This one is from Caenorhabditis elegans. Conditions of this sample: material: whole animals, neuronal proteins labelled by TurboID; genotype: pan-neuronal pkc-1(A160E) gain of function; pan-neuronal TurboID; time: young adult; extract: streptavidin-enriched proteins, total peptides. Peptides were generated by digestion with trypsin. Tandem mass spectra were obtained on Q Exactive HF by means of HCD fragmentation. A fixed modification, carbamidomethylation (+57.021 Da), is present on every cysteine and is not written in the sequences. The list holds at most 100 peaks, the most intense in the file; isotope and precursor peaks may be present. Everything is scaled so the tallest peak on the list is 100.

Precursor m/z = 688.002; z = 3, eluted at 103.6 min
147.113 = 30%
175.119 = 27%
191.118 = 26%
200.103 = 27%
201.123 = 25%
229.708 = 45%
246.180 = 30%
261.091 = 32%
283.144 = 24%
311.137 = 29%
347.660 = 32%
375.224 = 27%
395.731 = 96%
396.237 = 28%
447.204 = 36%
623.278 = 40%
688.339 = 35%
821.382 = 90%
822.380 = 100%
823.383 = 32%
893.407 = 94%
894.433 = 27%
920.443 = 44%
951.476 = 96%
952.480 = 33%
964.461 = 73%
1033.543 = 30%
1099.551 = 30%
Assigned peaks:
147.113 → y1
200.103 → AQ internal
201.123 → SL internal
347.660 → b6++
375.224 → y3
447.204 → b8++
623.278 → b5
822.380 → b7
823.383 → b7 13C
893.407 → b8
951.476 → y9
952.480 → y9 13C
964.461 → b9
Leading candidate: RSYSEAQAAFGDGSLFVEK
Probability: 90%
Modified residues: none; Monoisotopic mass: 2060.9803 Da; Share of listed intensity explained: 52%; From protein: Pyruvate carboxylase 1 (pyc-1, O17732); Location: 214-232; Observed mass: 2060.984 Da